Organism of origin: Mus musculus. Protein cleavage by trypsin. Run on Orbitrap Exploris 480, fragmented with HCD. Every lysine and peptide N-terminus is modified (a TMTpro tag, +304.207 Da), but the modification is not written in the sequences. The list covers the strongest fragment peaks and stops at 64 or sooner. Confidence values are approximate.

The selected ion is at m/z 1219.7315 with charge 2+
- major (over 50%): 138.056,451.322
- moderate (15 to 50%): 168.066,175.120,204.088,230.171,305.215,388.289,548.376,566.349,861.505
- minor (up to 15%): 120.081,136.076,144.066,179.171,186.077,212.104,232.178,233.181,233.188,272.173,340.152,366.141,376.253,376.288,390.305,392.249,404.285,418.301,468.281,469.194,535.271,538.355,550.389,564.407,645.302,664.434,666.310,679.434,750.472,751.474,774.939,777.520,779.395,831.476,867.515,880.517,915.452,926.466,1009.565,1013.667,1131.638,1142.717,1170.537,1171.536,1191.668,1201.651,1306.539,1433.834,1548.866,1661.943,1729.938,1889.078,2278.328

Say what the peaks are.
y1 451.322
y2 550.389
y3 664.434
y4 777.520
b1 468.281
b3 1013.667
b4 1142.717
b6 1433.834
b7 1548.866
b7(2+) 774.939
b8 1661.943
b8(2+) 831.476
b10 1889.078
imm(Y) 136.076
intact tag 305.215

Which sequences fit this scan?
YLKEYQDLLNVK, probability 0.99

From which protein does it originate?
Neurofilament light polypeptide (Nefl, P08551), residues 369 to 380.